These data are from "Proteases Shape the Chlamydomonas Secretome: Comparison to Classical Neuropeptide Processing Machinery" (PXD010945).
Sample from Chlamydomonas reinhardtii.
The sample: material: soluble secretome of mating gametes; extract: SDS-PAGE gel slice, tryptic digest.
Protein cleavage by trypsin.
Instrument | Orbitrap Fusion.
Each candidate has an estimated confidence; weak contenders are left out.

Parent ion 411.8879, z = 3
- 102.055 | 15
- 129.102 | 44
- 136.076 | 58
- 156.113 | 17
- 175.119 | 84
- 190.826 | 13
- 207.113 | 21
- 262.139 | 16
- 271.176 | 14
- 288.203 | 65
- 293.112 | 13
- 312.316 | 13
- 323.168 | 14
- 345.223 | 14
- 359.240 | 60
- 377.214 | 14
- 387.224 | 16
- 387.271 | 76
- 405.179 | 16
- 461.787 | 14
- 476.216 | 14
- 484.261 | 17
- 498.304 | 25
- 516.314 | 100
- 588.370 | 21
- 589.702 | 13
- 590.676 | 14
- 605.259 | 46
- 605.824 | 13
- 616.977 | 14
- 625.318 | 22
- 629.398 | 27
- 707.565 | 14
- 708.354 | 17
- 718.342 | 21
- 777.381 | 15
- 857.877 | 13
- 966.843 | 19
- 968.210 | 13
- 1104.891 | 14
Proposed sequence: M[+15.9949]KEAELEVLR
Posterior probability: 0.98
Next best: -
Mods: oxidation on M1
Calculated mass: 1232.6435 Da
Share of listed intensity explained: 48%
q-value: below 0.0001
Protein's organism: Chlamydomonas reinhardtii
Order not shown by the fragments: M1-E3
Assigned peaks: y1 (175.119), y2 (288.203), y3 (387.271), y4 (516.314), y5 (629.398), b3 (405.179), b4 (476.216), b5 (605.259), b6 (718.342), y2-NH3 (271.176), y4-H2O (498.304), imm E (102.055)